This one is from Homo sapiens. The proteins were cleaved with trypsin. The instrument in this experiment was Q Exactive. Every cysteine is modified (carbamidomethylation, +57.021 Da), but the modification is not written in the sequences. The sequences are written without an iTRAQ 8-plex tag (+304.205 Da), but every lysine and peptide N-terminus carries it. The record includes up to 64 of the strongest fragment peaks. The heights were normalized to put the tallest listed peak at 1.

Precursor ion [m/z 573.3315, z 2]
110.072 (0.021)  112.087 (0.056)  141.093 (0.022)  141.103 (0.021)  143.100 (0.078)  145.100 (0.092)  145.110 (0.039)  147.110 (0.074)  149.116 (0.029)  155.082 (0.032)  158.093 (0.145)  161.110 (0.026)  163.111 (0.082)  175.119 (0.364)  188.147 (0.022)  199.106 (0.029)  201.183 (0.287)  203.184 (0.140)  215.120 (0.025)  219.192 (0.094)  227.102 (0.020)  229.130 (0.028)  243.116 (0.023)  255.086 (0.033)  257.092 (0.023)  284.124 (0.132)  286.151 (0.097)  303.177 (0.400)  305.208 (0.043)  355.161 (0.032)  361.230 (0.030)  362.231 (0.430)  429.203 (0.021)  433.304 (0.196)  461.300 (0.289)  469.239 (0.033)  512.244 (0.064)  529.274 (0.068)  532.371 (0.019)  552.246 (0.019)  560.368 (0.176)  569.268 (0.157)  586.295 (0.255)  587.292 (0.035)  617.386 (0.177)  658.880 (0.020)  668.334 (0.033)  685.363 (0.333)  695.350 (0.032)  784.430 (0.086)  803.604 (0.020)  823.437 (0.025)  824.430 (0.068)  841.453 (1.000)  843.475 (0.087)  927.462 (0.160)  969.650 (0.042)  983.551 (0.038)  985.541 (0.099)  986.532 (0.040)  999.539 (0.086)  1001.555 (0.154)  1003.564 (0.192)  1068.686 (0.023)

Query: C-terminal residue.
Arginine (R).

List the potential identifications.
GVVGPQ[Deamidated]GAR
Est. probability: 0.98

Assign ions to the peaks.
112.087 is imm R-17, 155.082 is GP internal, 158.093 is y1-17, 175.119 is y1, 199.106 is PQ[Deamidated]-28 internal, 227.102 is PQ[Deamidated] internal, 229.130 is y2-17, 284.124 is GPQ[Deamidated] internal, 286.151 is y3-17, 303.177 is y3, 355.161 is PQ[Deamidated]GA internal, 362.231 is b1, 433.304 is a2, 461.300 is b2, 512.244 is y5-17, 529.274 is y5, 532.371 is a3, 560.368 is b3, 569.268 is y6-17, 586.295 is y6, 617.386 is b4, 668.334 is y7-17, 685.363 is y7, 784.430 is y8, 843.475 is b6

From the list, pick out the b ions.
b1, b2, b3, b4 and b6.

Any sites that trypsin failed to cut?
Count: 0.